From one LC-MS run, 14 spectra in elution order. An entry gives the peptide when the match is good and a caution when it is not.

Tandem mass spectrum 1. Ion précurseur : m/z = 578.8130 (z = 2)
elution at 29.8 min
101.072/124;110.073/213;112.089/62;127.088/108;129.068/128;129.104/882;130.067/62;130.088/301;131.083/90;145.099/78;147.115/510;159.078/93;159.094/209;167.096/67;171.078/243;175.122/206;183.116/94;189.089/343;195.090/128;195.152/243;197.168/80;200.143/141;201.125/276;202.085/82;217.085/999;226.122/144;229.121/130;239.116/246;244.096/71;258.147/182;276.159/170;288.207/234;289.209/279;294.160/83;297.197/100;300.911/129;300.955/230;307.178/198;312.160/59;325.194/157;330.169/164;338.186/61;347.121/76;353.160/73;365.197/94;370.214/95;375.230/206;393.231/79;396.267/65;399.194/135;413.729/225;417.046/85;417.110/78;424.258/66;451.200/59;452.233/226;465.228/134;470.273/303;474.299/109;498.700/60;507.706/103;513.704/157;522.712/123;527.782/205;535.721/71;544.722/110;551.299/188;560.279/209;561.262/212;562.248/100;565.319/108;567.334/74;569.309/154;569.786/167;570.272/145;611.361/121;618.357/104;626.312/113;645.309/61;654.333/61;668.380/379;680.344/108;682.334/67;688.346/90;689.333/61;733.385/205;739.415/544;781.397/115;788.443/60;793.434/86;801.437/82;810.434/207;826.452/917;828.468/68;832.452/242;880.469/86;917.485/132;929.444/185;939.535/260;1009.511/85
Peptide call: TDLSAGHVVEK at M+1
Certainty: very high, 99%
Bond coverage: 10 of 10
Explained peaks: 101.07: internal AG-CO | 110.07: H immonium | 129.07: internal AG | 129.10: y_1-H2O | 130.09: y_1-NH3 | 131.08: internal SA-CO | 147.12: y_1 | 159.08: internal SA | 167.10: internal GH-CO | 183.12: internal LS-H2O | 189.09: a_2 | 195.09: internal GH | 201.13: internal LS | 217.09: b_2 | 229.12: internal DL | 258.15: y_2-H2O | 276.16: y_2 | 294.16: internal GHV | 312.16: b_3-H2O | 330.17: b_3 | 353.16: internal SAGH | 365.20: internal AGHV | 370.21: y_7++ | 375.23: y_3 | 393.23: internal GHVV | 399.19: b_4-H2O | 413.73: y_8++ | 470.27: y_9++ | 474.30: y_4 | 527.78: y_10++ | 569.31: precursor-H2O++ | 611.36: y_5 | 654.33: a_7 | 668.38: y_6 | 682.33: b_7 | 739.42: y_7 | 781.40: b_8 | 826.45: y_8 | 880.47: b_9 | 939.54: y_9 | 1009.51: b_10

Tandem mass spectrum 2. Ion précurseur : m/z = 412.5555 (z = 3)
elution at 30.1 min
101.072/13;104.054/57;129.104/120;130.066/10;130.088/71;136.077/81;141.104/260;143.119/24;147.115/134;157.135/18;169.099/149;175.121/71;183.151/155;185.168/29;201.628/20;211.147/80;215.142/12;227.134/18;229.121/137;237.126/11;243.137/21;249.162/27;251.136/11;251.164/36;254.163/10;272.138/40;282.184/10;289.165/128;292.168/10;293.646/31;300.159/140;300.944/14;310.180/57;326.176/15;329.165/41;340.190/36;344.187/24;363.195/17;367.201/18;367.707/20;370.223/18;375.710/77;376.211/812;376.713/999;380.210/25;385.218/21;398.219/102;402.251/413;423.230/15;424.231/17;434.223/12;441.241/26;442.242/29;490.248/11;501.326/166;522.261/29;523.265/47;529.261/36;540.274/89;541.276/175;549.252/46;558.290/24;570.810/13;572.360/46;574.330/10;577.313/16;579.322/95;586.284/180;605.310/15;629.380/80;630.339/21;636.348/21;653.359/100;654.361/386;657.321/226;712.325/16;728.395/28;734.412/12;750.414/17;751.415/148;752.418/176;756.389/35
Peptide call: unidentified

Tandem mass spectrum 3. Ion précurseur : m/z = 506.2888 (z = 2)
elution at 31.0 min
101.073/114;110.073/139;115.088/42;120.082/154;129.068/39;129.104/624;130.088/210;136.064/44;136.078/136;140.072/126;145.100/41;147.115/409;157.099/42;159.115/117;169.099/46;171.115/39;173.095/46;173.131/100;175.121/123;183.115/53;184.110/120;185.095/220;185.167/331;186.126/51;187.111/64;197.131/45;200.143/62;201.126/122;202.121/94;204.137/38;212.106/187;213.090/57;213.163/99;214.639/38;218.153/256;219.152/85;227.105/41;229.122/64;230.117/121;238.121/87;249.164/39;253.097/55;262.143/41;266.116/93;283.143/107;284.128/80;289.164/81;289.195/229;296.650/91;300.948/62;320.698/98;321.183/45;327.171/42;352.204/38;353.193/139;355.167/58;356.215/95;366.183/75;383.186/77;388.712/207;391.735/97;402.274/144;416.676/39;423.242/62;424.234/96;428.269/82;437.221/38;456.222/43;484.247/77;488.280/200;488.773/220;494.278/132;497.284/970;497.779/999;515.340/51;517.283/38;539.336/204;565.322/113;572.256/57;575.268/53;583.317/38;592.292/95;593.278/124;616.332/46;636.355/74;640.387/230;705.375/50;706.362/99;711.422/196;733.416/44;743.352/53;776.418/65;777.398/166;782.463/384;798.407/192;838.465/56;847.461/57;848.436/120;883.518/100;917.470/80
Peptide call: QTAATHLAAK
Certainty: very high, 99%
Bond coverage: 8 of 9
Explained peaks: 101.07: a_1 | 110.07: H immonium | 129.10: y_1-H2O | 130.09: y_1-NH3 | 145.10: internal TA-CO | 147.12: y_1 | 173.10: internal TA | 200.14: y_2-H2O | 201.13: y_2-NH3 | 202.12: a_2 | 212.11: b_2-H2O | 213.09: b_2-NH3 | 218.15: y_2 | 230.12: b_2 | 283.14: b_3-H2O | 284.13: b_3-NH3 | 296.65: b_6-H2O++ | 320.70: y_6++ | 352.20: internal THL | 353.19: b_7-H2O++ | 355.17: b_4-NH3 | 356.22: y_7++ | 388.71: b_8-H2O++ | 391.74: y_8++ | 402.27: y_4 | 423.24: internal ATHL | 424.23: b_9-H2O++ | 497.28: precursor-H2O++ | 497.78: precursor-NH3++ | 539.34: y_5 | 592.29: b_6-H2O | 593.28: b_6-NH3 | 640.39: y_6 | 705.38: b_7-H2O | 706.36: b_7-NH3 | 711.42: y_7 | 776.42: b_8-H2O | 777.40: b_8-NH3 | 782.46: y_8 | 847.46: b_9-H2O | 848.44: b_9-NH3 | 883.52: y_9

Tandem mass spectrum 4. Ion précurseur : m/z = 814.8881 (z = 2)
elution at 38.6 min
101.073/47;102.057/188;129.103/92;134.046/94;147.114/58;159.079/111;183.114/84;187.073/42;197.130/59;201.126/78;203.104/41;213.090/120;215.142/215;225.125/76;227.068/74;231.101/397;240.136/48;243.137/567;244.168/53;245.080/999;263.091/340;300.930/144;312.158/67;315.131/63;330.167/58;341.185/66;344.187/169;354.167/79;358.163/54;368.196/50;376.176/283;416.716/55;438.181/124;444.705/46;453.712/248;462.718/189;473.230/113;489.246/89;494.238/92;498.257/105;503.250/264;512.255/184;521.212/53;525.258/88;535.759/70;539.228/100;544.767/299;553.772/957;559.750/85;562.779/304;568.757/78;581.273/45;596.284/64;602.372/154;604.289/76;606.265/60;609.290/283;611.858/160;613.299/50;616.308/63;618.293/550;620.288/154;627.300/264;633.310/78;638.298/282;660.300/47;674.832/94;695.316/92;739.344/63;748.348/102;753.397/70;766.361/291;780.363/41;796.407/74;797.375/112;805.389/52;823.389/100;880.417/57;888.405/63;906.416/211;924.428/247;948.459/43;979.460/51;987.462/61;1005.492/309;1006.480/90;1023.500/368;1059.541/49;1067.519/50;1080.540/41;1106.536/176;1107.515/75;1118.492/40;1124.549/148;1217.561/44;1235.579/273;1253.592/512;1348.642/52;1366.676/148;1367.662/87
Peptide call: EGGH[+57.0215]TVGAGTVTEIED
Certainty: moderate, 65%
Competing matches: E[+57.0215]GGHTVGAGTVTEIED [very low, 5%]
Explained peaks (top candidate): 102.06: a_1 | 134.05: y_1 | 159.08: a_2 | 183.11: internal TV-H2O | 187.07: b_2 | 201.13: internal TV | 203.10: internal TE-CO | 213.09: internal TE-H2O | 215.14: internal EI-CO | 225.13: internal EI-H2O | 231.10: internal TE | 243.14: internal EI | 245.08: y_2-H2O | 263.09: y_2 | 344.19: internal TEI | 358.16: y_3-H2O | 376.18: y_3 | 438.18: b_4 | 453.71: b_10-H2O++ | 462.72: b_10++ | 473.23: internal TEIE | 503.25: b_11-H2O++ | 512.26: b_11++ | 521.21: b_5-H2O | 539.23: b_5 | 553.77: b_12-H2O++ | 562.78: b_12++ | 606.27: y_5 | 618.29: b_13-H2O++ | 620.29: b_6-H2O | 627.30: b_13++ | 638.30: b_6 | 674.83: b_14-H2O++ | 695.32: b_7 | 748.35: b_8-H2O | 766.36: b_8 | 823.39: b_9 | 906.42: b_10-H2O | 924.43: b_10 | 1005.49: b_11-H2O | 1023.50: b_11 | 1106.54: b_12-H2O | 1124.55: b_12 | 1235.58: b_13-H2O | 1253.59: b_13 | 1366.68: b_14 | 1367.66: y_13-H2O

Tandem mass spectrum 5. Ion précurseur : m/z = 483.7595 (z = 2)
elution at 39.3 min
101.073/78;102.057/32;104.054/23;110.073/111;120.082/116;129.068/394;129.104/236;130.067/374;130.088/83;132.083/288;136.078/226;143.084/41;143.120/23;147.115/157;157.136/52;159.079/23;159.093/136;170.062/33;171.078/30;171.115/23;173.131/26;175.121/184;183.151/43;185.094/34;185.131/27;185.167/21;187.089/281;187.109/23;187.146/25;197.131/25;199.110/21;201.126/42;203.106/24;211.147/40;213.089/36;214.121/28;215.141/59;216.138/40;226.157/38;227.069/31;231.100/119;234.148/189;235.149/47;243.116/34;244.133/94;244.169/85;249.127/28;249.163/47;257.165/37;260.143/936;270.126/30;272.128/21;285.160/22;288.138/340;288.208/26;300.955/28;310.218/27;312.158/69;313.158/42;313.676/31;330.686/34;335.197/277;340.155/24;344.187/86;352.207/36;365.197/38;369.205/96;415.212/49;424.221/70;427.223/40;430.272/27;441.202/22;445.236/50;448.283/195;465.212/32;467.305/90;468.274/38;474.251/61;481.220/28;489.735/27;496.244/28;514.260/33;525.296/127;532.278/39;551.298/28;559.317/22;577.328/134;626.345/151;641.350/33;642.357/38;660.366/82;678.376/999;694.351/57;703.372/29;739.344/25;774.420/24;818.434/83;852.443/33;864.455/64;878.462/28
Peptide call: TWTELTSK at M+1
Certainty: very high, 99%
Bond coverage: 7 of 7
Explained peaks: 102.06: E immonium | 129.10: y_1-H2O | 130.09: y_1-NH3 | 147.12: y_1 | 159.09: W immonium | 187.15: internal LT-CO | 197.13: internal LT-H2O | 203.11: internal TE-CO | 213.09: internal TE-H2O | 215.14: internal LT | 216.14: y_2-H2O | 231.10: internal TE | 234.15: y_2 | 260.14: a_2 | 270.13: b_2-H2O | 288.14: b_2 | 330.69: y_6-H2O++ | 335.20: y_3 | 344.19: internal TEL | 424.22: y_7-NH3++ | 430.27: y_4-H2O | 445.24: internal TELT | 448.28: y_4 | 474.25: precursor-H2O++ | 559.32: y_5-H2O | 577.33: y_5 | 660.37: y_6-H2O | 678.38: y_6 | 864.46: y_7

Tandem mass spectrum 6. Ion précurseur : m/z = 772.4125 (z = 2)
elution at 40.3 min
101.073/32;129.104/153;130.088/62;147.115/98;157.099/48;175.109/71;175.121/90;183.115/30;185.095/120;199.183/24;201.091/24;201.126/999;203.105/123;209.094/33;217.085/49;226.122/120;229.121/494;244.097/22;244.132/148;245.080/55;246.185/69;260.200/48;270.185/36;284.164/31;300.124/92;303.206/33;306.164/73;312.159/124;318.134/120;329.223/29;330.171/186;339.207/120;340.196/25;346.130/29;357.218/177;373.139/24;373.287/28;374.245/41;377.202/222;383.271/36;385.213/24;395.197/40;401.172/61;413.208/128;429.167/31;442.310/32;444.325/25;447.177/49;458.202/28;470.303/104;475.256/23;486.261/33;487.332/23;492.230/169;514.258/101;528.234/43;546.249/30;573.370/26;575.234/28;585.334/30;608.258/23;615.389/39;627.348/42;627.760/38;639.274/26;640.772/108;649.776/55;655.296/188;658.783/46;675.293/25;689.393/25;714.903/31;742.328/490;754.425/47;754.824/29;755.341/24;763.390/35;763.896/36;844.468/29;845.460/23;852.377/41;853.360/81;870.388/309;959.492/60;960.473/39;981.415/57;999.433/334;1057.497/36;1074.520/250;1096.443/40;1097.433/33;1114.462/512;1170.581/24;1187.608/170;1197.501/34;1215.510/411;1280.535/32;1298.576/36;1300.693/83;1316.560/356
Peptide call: DKLLN[+0.9840]DNDQLQVK
Certainty: very high, 98%
Bond coverage: 11 of 12
Explained peaks: 101.07: Q immonium | 129.10: y_1-H2O | 130.09: y_1-NH3 | 147.12: y_1 | 226.12: b_2-H2O | 244.13: b_2 | 246.19: y_2 | 329.22: a_3 | 339.21: b_3-H2O | 357.22: b_3 | 374.25: y_3 | 442.31: a_4 | 470.30: b_4 | 487.33: y_4 | 585.33: b_5 | 615.39: y_5 | 714.90: y_12++ | 763.90: precursor-NH3++ | 844.47: y_7 | 959.49: y_8 | 1057.50: b_9 | 1074.52: y_9 | 1170.58: b_10 | 1187.61: y_10 | 1300.69: y_11

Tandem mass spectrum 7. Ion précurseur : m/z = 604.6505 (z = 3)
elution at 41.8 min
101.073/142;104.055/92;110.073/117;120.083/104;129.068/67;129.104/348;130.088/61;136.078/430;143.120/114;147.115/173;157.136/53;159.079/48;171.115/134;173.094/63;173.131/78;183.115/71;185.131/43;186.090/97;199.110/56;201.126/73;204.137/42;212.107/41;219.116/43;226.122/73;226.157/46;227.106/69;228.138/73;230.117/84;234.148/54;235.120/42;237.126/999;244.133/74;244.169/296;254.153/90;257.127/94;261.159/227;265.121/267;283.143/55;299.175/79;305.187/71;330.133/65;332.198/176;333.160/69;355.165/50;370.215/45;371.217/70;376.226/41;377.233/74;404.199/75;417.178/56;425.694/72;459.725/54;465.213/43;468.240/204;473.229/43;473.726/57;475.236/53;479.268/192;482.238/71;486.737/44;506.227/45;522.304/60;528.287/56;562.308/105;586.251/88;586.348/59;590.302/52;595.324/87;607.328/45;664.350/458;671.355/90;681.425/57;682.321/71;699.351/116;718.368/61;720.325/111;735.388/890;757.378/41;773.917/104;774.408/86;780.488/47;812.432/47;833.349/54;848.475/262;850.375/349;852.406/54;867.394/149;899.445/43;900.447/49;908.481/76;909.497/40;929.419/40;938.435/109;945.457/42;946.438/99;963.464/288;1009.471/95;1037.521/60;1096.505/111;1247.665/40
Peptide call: TYGNKGDNLLAGQFANK at M+1
Certainty: very high, 99%
Bond coverage: 11 of 16
Explained peaks: 101.07: Q immonium | 120.08: F immonium | 129.07: internal AG | 129.10: y_1-H2O | 130.09: y_1-NH3 | 136.08: Y immonium | 147.12: y_1 | 157.14: internal LA-CO | 185.13: internal LA | 186.09: internal GQ | 219.12: internal FA | 228.14: internal NL | 237.13: a_2 | 244.13: y_2-NH3 | 257.13: internal AGQ | 261.16: y_2 | 265.12: b_2 | 332.20: y_3 | 333.16: internal GQF | 370.22: internal LAGQ | 404.20: internal AGQF | 417.18: b_8-NH3++ | 425.69: b_8++ | 473.23: b_9-H2O++ | 473.73: b_9-NH3++ | 479.27: y_4 | 482.24: b_9++ | 590.30: y_5-NH3 | 607.33: y_5 | 664.35: y_6 | 718.37: y_7-NH3 | 735.39: y_7 | 773.92: y_15++ | 833.35: b_8-NH3 | 848.48: y_8 | 850.38: b_8 | 945.46: b_9-H2O | 946.44: b_9-NH3 | 963.46: b_9 | 1247.67: y_12

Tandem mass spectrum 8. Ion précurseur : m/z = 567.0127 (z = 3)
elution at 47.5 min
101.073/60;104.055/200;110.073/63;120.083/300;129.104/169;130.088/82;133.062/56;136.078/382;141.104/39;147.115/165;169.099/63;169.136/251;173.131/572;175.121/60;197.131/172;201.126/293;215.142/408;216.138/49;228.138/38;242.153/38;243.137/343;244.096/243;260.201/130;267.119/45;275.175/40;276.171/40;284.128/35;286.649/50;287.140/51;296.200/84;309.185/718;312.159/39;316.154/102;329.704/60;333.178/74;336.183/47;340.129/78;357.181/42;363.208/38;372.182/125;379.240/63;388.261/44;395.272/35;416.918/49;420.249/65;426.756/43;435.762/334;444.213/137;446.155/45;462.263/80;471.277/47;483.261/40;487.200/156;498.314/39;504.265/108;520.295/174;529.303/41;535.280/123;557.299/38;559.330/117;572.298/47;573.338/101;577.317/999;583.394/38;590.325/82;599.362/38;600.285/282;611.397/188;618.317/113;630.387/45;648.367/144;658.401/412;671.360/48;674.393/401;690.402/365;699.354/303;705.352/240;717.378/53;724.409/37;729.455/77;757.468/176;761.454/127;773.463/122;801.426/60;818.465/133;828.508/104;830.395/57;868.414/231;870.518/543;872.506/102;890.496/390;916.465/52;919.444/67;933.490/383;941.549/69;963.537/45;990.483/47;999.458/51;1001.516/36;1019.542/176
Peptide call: SKFPVVVAPVTGQLQK at M+1
Certainty: very high, 99%
Bond coverage: 12 of 15
Explained peaks: 101.07: Q immonium | 120.08: F immonium | 129.10: y_1-H2O | 130.09: y_1-NH3 | 147.12: y_1 | 216.14: b_2 | 275.18: y_2 | 287.14: internal TGQ | 296.20: internal PVV | 329.70: b_6++ | 363.21: b_3 | 379.24: b_7++ | 388.26: y_3 | 395.27: internal PVVV | 426.76: y_8-H2O++ | 435.76: y_8++ | 471.28: y_9++ | 483.26: internal PVTGQ | 498.31: y_4-H2O | 559.33: b_5 | 573.34: y_5 | 658.40: b_6 | 674.39: y_6 | 757.47: b_7 | 773.46: y_7 | 828.51: b_8 | 870.52: y_8 | 941.55: y_9

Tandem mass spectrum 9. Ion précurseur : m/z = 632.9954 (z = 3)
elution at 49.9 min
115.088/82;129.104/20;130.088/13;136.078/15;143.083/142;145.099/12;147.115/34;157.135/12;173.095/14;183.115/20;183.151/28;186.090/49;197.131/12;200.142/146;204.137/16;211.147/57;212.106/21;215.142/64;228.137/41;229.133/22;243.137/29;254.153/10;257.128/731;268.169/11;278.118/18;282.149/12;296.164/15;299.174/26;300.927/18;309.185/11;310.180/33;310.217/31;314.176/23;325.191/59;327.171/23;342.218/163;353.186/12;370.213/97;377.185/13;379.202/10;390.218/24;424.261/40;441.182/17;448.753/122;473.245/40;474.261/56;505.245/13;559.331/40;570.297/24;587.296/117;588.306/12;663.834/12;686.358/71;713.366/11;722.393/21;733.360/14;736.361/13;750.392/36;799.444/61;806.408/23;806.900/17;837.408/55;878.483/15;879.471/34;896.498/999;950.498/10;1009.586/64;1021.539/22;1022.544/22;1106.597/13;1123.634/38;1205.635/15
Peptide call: ATIGEVGNAEHSLIN[+0.9840]WGK
Certainty: moderate, 80%
Competing matches: ATIGEVGN[+0.9840]AEHSLINWGK [very low, 5%]
Explained peaks (top candidate): 129.10: y_1-H2O | 130.09: y_1-NH3 | 145.10: a_2 | 147.12: y_1 | 173.10: b_2 | 204.14: y_2 | 268.17: b_3-H2O | 325.19: b_4-H2O | 390.22: y_3 | 505.25: y_4 | 663.83: y_12++ | 713.37: y_13++ | 806.41: y_15++

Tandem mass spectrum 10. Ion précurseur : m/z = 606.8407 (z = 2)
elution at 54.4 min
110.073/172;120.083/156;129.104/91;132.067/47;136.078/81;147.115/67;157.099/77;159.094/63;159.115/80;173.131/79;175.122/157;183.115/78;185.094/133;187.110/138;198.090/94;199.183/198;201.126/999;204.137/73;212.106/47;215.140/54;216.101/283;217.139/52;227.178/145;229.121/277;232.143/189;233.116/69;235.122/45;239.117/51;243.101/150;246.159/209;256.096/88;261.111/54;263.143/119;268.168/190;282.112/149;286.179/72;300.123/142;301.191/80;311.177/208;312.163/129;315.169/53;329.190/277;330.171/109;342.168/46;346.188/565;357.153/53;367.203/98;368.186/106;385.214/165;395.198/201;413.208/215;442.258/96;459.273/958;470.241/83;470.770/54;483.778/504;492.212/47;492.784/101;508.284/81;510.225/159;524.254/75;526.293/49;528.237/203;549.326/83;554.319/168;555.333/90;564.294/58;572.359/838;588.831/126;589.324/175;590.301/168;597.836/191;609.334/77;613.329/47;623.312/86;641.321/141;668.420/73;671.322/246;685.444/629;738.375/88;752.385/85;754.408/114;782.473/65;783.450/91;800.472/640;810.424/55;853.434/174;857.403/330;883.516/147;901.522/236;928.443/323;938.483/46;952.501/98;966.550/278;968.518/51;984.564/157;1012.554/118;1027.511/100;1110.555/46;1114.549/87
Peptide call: DLTT[-18.0106]DLLINGR
Certainty: moderate, 80%
Competing matches: DLT[-18.0106]TDLLINGR [very low, 10%]
Explained peaks (top candidate): 157.10: internal TT[-18.0106]-CO | 175.12: y_1 | 185.09: internal TT[-18.0106] | 199.18: internal LL-CO | 201.13: a_2 | 215.14: internal LT | 227.18: internal LL | 229.12: b_2 | 232.14: y_2 | 282.11: internal TT[-18.0106]D-H2O | 300.12: internal TT[-18.0106]D | 312.16: b_3-H2O | 330.17: b_3 | 346.19: y_3 | 385.21: a_4 | 395.20: b_4-H2O | 413.21: b_4 | 442.26: y_8++ | 459.27: y_4 | 483.78: y_9-H2O++ | 492.78: y_9++ | 510.23: b_5-H2O | 528.24: b_5 | 549.33: y_10++ | 555.33: y_5-NH3 | 572.36: y_5 | 597.84: precursor-H2O++ | 613.33: a_6 | 623.31: b_6-H2O | 641.32: b_6 | 668.42: y_6-NH3 | 685.44: y_6 | 754.41: b_7 | 783.45: y_7-NH3 | 800.47: y_7 | 883.52: y_8 | 966.55: y_9-H2O | 984.56: y_9

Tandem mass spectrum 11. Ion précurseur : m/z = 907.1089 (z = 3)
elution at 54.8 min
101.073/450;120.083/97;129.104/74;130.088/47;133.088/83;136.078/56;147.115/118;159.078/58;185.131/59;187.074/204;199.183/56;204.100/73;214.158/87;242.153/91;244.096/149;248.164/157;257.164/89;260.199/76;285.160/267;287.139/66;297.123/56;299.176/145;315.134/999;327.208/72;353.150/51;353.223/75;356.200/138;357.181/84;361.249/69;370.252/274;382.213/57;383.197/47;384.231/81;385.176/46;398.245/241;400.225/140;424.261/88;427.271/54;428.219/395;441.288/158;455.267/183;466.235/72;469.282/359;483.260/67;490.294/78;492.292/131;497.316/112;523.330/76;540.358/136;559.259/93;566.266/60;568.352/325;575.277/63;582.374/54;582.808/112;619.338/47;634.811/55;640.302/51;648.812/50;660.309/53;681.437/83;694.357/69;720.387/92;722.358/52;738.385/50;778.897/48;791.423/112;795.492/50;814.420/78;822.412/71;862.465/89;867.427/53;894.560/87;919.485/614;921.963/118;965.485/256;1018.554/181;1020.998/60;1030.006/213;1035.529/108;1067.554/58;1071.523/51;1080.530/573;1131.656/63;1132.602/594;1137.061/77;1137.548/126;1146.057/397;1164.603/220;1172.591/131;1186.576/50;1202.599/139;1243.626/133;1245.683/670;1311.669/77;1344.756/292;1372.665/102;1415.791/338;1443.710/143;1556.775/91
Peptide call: ADQLMTESSQALAEAHNVQSDMLTK at M+1
Certainty: very high, 99%
Bond coverage: 20 of 24
Explained peaks: 101.07: Q immonium | 129.10: y_1-H2O | 130.09: y_1-NH3 | 147.12: y_1 | 159.08: a_2 | 187.07: b_2 | 248.16: y_2 | 287.14: a_3 | 297.12: b_3-H2O | 315.13: b_3 | 357.18: internal DQL | 361.25: y_3 | 384.23: internal QALA | 400.23: a_4 | 428.22: b_4 | 492.29: y_4 | 559.26: b_5 | 660.31: b_6 | 694.36: y_6 | 722.36: y_13++ | 778.90: y_14++ | 814.42: y_15++ | 822.41: y_7 | 921.96: y_17++ | 965.49: y_18++ | 1021.00: y_19-H2O++ | 1030.01: y_19++ | 1035.53: y_9 | 1071.52: y_20-H2O++ | 1080.53: y_20++ | 1137.55: y_21-NH3++ | 1146.06: y_21++ | 1172.59: y_10 | 1202.60: y_22++ | 1243.63: y_11 | 1372.67: y_12 | 1443.71: y_13

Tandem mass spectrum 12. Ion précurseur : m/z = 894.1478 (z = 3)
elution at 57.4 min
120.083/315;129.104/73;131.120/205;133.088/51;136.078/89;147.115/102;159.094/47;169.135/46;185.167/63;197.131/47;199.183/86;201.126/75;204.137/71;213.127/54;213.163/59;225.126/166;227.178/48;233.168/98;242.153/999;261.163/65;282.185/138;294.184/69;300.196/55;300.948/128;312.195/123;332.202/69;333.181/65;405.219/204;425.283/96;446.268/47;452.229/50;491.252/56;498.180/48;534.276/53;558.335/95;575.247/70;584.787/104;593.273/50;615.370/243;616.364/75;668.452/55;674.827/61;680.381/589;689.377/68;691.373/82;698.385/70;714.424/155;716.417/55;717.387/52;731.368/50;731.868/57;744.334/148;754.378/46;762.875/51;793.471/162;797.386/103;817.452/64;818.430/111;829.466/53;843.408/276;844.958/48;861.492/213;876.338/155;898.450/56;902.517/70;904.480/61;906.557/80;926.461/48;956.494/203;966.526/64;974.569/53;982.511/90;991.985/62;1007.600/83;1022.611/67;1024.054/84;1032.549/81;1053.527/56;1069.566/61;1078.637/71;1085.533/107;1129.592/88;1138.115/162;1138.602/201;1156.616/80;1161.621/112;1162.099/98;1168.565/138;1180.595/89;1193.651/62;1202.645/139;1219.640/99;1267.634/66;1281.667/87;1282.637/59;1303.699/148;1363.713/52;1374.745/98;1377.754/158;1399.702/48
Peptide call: LQYPTIIMNNNPSDATLLPHLADK at M+1
Certainty: high, 95%
Bond coverage: 12 of 23
Explained peaks: 129.10: y_1-H2O | 136.08: Y immonium | 147.12: y_1 | 225.13: b_2-NH3 | 242.15: b_2 | 294.18: internal PTI-H2O | 312.20: internal PTI | 333.18: y_3 | 405.22: b_3 | 425.28: internal PTII | 446.27: y_4 | 534.28: internal PHLAD | 680.38: y_6 | 689.38: y_13++ | 793.47: y_7 | 906.56: y_8 | 982.51: y_18++ | 1007.60: y_9 | 1078.64: y_10 | 1129.59: y_21-NH3++ | 1138.12: y_21++ | 1219.64: y_22++ | 1377.75: y_13

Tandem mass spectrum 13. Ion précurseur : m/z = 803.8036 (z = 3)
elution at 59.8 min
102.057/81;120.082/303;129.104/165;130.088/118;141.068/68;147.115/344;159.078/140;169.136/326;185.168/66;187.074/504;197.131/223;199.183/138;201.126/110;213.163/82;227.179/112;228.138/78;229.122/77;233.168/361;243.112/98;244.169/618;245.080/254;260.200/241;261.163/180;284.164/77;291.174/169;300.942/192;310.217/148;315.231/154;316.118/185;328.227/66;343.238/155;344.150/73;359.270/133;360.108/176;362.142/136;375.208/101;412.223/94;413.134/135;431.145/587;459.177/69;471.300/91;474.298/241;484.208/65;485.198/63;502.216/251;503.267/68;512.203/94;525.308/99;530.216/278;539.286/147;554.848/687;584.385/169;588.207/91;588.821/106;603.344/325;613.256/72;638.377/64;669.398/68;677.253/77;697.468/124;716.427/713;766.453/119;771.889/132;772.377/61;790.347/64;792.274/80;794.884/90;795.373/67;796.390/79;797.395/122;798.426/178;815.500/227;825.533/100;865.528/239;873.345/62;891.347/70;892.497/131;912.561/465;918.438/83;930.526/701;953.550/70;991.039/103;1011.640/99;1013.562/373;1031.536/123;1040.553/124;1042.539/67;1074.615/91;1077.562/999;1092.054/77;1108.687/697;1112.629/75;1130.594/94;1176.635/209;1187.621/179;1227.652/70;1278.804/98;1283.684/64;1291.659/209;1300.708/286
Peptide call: FLNQGDDKIVGLPVSQILQVPK at M+1
Certainty: very high, 99%
Bond coverage: 18 of 21
Explained peaks: 120.08: F immonium | 129.10: y_1-H2O | 130.09: y_1-NH3 | 147.12: y_1 | 233.17: a_2 | 244.17: y_2 | 261.16: b_2 | 284.16: internal PVS | 310.22: internal LPV | 343.24: y_3 | 375.21: b_3 | 412.22: internal PVSQ | 471.30: y_4 | 503.27: b_4 | 525.31: internal PVSQI | 554.85: y_10++ | 584.39: y_5 | 697.47: y_6 | 790.35: b_7 | 825.53: y_7 | 912.56: y_8 | 918.44: b_8 | 1011.64: y_9 | 1031.54: b_9 | 1074.62: y_20++ | 1108.69: y_10 | 1130.59: b_10 | 1187.62: b_11 | 1278.80: y_12 | 1283.68: b_12-NH3 | 1300.71: b_12

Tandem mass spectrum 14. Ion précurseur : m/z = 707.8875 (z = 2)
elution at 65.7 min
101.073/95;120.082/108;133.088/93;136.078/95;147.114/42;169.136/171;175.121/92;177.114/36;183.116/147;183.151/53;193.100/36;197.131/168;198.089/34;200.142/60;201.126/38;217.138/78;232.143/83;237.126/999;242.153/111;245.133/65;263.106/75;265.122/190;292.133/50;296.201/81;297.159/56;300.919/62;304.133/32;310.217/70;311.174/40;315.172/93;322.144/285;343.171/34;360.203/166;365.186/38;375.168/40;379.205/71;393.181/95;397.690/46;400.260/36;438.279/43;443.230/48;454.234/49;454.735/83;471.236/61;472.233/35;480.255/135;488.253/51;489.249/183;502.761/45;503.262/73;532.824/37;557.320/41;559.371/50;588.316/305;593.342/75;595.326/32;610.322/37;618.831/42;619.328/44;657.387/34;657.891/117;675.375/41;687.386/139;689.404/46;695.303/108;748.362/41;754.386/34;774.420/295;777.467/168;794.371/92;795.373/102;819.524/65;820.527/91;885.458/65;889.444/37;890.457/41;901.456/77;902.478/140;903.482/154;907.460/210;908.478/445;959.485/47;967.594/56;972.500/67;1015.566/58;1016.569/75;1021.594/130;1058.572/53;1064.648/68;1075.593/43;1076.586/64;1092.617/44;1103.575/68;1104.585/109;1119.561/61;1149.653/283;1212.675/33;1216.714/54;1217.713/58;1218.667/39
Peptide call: TYGALMALLTTMK at M+1
Certainty: very high, 99%
Bond coverage: 8 of 12
Explained peaks: 136.08: Y immonium | 147.11: y_1 | 237.13: a_2 | 242.15: internal GAL | 265.12: b_2 | 292.13: internal YGA | 304.13: b_3-H2O | 322.14: b_3 | 365.19: a_4 | 375.17: b_4-H2O | 379.21: y_3 | 393.18: b_4 | 480.26: y_4 | 488.25: b_5-H2O | 593.34: y_5 | 689.40: y_6-NH3 | 777.47: y_7 | 1021.59: y_9 | 1075.59: y_10-NH3 | 1092.62: y_10 | 1149.65: y_11

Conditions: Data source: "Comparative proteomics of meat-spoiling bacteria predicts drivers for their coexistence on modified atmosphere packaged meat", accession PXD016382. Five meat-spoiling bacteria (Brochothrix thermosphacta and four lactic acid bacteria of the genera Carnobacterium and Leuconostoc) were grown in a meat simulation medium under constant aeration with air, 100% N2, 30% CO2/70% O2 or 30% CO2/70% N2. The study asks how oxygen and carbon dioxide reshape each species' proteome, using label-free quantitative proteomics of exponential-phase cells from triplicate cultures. The proteins had been digested by trypsin. Fragment spectra were generated by HCD and measured on Q Exactive HF-X.